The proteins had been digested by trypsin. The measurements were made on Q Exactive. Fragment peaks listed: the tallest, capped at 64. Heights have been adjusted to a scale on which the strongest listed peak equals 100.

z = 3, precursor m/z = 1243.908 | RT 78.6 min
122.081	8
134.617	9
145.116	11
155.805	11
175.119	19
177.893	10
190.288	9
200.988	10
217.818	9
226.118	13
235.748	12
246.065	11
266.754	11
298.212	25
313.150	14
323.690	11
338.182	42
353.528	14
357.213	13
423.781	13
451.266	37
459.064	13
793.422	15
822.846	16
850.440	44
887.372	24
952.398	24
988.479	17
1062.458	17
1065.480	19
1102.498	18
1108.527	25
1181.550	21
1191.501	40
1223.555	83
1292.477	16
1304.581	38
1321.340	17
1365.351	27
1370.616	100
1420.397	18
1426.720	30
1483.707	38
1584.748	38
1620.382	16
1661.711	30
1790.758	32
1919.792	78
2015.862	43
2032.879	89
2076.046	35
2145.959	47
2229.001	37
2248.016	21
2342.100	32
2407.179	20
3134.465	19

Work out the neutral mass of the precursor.
Subtract 1.00728 from the m/z and multiply the result by 3: 3728.702 Da.

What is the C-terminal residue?
R = arginine.

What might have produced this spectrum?
1) TEHNHDSQLEINNEEELLTLFDEEGNEVLYR (very high, 99%)

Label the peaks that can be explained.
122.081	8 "none"
134.617	9 "none"
145.116	11 "none"
155.805	11 "none"
175.119	19 "y1"
177.893	10 "none"
190.288	9 "none"
200.988	10 "none"
217.818	9 "none"
226.118	13 "none"
235.748	12 "none"
246.065	11 "none"
266.754	11 "none"
298.212	25 "none"
313.150	14 "none"
323.690	11 "none"
338.182	42 "y2"
353.528	14 "none"
357.213	13 "none"
423.781	13 "none"
451.266	37 "y3"
459.064	13 "none"
793.422	15 "y6"
822.846	16 "b14-NH3++"
850.440	44 "y7"
887.372	24 "b15-NH3++"
952.398	24 "none"
988.479	17 "none"
1062.458	17 "b9"
1065.480	19 "none"
1102.498	18 "none"
1108.527	25 "y9"
1181.550	21 "none"
1191.501	40 "b10"
1223.555	83 "y10"
1292.477	16 "none"
1304.581	38 "b11"
1321.340	17 "none"
1365.351	27 "none"
1370.616	100 "y11"
1420.397	18 "none"
1426.720	30 "none"
1483.707	38 "y12"
1584.748	38 "y13"
1620.382	16 "none"
1661.711	30 "b14"
1790.758	32 "b15"
1919.792	78 "b16"
2015.862	43 "b17-NH3"
2032.879	89 "b17"
2076.046	35 "none"
2145.959	47 "b18"
2229.001	37 "b19-H2O"
2248.016	21 "none"
2342.100	32 "b20-H2O"
2407.179	20 "none"
3134.465	19 "none"

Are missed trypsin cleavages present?
No, none.